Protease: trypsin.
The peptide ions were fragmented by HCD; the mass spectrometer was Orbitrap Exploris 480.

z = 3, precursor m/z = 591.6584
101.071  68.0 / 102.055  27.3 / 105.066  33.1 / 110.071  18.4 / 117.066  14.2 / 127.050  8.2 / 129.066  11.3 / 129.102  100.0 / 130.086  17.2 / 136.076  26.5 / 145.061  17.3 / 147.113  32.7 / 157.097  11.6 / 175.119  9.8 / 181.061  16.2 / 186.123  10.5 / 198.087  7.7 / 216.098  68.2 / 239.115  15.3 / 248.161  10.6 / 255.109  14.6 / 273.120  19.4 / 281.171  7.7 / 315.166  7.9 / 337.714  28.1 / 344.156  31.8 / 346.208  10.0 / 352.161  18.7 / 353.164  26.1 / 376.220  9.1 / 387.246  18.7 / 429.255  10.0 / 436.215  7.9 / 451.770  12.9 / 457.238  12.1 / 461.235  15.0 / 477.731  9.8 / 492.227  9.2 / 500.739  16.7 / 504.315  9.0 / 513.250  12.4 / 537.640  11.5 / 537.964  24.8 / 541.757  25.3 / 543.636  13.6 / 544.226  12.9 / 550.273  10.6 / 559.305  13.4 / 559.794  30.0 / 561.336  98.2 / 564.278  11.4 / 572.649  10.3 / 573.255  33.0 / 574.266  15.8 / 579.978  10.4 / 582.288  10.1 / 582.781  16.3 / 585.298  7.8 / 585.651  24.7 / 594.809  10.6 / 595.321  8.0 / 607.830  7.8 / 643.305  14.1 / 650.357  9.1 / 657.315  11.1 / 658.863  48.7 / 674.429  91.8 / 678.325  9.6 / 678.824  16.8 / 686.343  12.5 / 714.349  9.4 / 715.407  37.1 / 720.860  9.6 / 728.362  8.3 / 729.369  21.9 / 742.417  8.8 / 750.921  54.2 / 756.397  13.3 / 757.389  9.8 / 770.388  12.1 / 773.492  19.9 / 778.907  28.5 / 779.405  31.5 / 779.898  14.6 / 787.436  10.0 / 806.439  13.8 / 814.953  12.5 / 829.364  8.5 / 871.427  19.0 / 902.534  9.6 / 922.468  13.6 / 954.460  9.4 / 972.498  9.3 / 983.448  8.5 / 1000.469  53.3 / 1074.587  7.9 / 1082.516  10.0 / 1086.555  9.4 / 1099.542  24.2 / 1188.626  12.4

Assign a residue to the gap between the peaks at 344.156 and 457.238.
Gap 113.082: leucine or isoleucine (L/I), residue mass 113.084.

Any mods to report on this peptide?
No, none to report.

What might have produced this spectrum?
GSQAIKNGDEVLGKQTK, high

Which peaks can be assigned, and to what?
{"101.071": "imm Q", "102.055": "imm E", "117.066": "a2", "127.050": "b2-H2O", "129.102": "y1-H2O", "130.086": "y1-NH3", "145.061": "b2", "147.113": "y1", "186.123": "int(GK)", "248.161": "y2", "255.109": "b3-H2O", "273.120": "b3", "281.171": "y5 2+", "337.714": "y6 2+", "344.156": "b4", "376.220": "y3", "387.246": "y7 2+", "436.215": "b9 2+", "451.770": "y8 2+", "457.238": "b5", "492.227": "b10-NH3 2+", "500.739": "b10 2+", "504.315": "y4", "541.757": "b11-NH3 2+", "543.636": "y15 3+", "550.273": "b11 2+", "561.336": "y5", "572.649": "y16 3+", "585.651": "p-H2O 3+", "594.809": "y11 2+", "650.357": "y12-NH3 2+", "658.863": "y12 2+", "674.429": "y6", "715.407": "y13 2+", "742.417": "y14-NH3 2+", "750.921": "y14 2+", "756.397": "b8", "773.492": "y7", "806.439": "y15-NH3 2+", "814.953": "y15 2+", "871.427": "b9", "902.534": "y8", "983.448": "b10-NH3", "1000.469": "b10", "1074.587": "y10", "1082.516": "b11-NH3", "1099.542": "b11", "1188.626": "y11"}
Apparently also in the isolation window: SQVNEKNGQINVDAQK (3+), giving b2 216.098, b3 315.166, y3 346.208, y4 461.235, b6 686.343, y7 787.436, y10 1086.555